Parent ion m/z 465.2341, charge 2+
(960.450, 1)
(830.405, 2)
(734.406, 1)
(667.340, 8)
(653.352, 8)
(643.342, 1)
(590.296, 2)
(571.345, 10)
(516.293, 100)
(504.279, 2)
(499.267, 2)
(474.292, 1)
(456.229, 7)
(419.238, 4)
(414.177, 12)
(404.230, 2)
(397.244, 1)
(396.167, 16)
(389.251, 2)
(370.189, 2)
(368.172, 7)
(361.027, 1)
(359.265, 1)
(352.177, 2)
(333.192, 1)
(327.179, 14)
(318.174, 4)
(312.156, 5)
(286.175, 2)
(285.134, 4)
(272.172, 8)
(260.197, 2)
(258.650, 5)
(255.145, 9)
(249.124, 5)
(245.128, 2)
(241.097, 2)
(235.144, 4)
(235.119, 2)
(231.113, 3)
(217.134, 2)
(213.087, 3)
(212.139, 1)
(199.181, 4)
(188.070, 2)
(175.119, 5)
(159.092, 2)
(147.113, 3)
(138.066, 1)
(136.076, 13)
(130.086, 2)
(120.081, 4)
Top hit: EFHPFPR
Match probability: 0.99
Formula: C45H60N12O10; Monoisotopic mass: 928.4555 Da; Precursor error: -2.0 ppm; Explained intensity: 67%; Bond coverage: 5 of 6; Measured neutral mass: 928.454 Da; Order not shown by the fragments: E1-F2
Ion assignments: y1 at 175.12, y2 at 272.17, y3 at 419.24, y4 at 516.29, y4²⁺ at 258.65, y5 at 653.35, y5²⁺ at 327.18, b3 at 414.18, y2-NH3 at 255.15, y4-NH3 at 499.27, b3-H2O at 396.17, a2 at 249.12, parent-H2O²⁺ at 456.23, PF-CO internal at 217.13, HP internal at 235.12, PF internal at 245.13, FH internal at 285.13, imm. F at 120.08

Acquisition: Proteins were proteolysed with trypsin. Spectra were acquired by HCD fragmentation; the instrument was Q Exactive.